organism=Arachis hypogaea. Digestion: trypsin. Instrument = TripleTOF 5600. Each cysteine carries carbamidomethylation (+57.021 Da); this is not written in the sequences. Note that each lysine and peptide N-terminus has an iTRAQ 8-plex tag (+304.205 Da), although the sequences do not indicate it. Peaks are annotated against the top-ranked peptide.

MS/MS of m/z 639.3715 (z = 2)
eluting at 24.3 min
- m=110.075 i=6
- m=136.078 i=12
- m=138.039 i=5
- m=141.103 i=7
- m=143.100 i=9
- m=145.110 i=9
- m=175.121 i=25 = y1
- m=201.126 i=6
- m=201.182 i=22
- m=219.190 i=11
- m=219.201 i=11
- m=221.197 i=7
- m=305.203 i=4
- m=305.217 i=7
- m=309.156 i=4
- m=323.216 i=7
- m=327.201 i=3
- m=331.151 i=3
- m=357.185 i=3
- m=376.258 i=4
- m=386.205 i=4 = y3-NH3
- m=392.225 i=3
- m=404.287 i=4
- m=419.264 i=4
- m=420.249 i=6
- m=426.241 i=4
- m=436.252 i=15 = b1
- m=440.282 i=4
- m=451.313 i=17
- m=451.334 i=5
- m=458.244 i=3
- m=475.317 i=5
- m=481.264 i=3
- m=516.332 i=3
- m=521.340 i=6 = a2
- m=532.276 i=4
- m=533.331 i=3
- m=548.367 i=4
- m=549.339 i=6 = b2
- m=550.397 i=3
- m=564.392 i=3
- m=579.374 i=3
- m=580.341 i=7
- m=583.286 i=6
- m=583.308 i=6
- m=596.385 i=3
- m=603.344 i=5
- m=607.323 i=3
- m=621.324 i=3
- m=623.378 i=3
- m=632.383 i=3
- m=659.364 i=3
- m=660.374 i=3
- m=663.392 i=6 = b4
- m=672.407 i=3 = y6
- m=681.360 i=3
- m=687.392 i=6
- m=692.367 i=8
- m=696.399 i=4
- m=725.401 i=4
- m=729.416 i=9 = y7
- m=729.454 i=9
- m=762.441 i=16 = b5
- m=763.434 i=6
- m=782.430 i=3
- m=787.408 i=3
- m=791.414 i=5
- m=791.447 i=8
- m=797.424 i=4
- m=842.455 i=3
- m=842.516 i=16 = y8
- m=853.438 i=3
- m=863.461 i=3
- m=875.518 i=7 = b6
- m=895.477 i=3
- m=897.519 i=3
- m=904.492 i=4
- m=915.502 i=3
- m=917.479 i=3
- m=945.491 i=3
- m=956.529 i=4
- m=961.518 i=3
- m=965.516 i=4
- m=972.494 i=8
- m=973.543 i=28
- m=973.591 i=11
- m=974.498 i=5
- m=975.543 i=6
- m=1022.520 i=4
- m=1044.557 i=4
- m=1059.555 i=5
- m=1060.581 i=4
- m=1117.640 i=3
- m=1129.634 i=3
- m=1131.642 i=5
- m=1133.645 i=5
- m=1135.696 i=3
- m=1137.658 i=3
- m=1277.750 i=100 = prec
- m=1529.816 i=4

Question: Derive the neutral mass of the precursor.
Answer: It is 1276.728 Da, since (m/z − 1.00728) × 2 gives that value.

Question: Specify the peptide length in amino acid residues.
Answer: 9 amino acid residues.

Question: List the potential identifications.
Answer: MIGGVLVER, confident, 99%

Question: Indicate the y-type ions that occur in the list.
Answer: y1, y6, y7 and y8.